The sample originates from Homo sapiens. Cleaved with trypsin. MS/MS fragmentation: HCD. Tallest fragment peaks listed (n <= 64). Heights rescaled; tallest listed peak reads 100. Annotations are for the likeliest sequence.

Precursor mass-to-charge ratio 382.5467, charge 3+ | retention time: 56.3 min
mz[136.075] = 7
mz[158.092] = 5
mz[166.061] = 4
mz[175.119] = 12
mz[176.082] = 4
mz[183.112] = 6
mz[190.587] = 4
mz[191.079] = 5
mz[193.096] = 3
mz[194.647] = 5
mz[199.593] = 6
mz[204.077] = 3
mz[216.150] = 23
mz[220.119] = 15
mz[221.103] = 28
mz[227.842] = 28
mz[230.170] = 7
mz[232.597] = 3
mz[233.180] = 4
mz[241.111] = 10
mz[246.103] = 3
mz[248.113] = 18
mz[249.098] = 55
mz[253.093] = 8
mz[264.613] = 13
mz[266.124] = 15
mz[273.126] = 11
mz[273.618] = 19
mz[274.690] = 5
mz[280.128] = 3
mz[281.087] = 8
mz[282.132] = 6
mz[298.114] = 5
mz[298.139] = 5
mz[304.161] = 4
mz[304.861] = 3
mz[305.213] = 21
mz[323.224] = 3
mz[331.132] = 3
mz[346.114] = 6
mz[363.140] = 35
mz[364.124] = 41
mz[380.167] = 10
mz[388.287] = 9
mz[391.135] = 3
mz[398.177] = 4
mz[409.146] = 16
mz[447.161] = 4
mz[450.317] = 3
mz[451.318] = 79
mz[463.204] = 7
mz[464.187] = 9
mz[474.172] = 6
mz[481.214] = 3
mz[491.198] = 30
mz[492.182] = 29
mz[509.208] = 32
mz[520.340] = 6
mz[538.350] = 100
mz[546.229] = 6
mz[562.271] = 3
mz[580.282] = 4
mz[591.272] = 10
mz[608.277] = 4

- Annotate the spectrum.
  451.318,y1 +K[+304.2071]
538.350,y2 +S
266.124,b2 +QH
191.079,b3^2+ +D
509.208,b4 +Q
608.277,b5 +V
520.340,y2-H2O
248.113,b2-H2O
249.098,b2-NH3
363.140,b3-H2O
364.124,b3-NH3
491.198,b4-H2O
492.182,b4-NH3
246.103,b4-H2O^2+
481.214,a4
580.282,a5
253.093,internal-HD
305.213,intact tag

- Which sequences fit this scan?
  QHDQVSK[+304.2071] (secure, 98%)